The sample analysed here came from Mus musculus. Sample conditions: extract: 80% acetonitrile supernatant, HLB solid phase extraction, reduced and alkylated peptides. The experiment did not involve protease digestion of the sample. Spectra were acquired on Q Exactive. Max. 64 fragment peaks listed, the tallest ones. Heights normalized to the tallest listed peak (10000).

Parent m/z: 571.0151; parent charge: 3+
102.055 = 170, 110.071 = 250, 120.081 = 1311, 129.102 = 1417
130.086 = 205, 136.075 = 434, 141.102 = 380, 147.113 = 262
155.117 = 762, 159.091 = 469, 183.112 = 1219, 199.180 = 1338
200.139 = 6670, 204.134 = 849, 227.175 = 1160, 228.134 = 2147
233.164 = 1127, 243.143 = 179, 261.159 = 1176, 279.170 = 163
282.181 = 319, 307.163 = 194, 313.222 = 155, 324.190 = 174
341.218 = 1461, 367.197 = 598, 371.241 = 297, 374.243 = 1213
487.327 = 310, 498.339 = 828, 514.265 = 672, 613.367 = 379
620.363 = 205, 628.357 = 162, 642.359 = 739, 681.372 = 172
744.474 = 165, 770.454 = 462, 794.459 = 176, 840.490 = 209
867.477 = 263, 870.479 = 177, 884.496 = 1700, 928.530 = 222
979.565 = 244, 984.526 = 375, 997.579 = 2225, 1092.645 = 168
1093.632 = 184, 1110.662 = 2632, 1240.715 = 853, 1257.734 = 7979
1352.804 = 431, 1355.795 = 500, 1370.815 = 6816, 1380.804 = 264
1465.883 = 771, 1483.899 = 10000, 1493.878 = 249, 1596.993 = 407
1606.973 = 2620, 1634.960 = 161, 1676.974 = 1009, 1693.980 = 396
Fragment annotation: 147.113: y1 +K | 204.134: y2 +G | 367.197: y3 +Y | 514.265: y4 +F | 642.359: y5 +K | 770.454: y6 +K | 884.496: y7 +N | 997.579: y8 +L | 1110.662: y9 +L | 1257.734: y10 +F | 1370.815: y11 +I | 1483.899: y12 +L | 1596.993: y13 +L | 228.134: b2 +NL | 341.218: b3 +L | 129.102: y1-H2O | 130.086: y1-NH3 | 867.477: y7-NH3 | 1093.632: y9-NH3 | 1240.715: y10-NH3 | 324.190: b3-NH3 | 200.139: a2 | 313.222: a3 | 199.180: int(LL-CO) | 227.175: int(LL) | 233.164: int(IF-CO) | 243.143: int(NK) | 261.159: int(IF) | 371.241: int(NKK) | 374.243: int(LIF) | 487.327: int(LLIF) | 120.081: immonium F | 136.075: immonium Y
First choice: NLLIFLLNKKFYGK
Confidence: high, 99%
Modifications: none; Molecular formula: C85H135N19O18; Matched intensity: 81%; Cleavages seen: 13 of 13; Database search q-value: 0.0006; Source protein: Ras GTPase-activating-like protein IQGAP1 (Iqgap1, Q9JKF1); Taxon: Mus musculus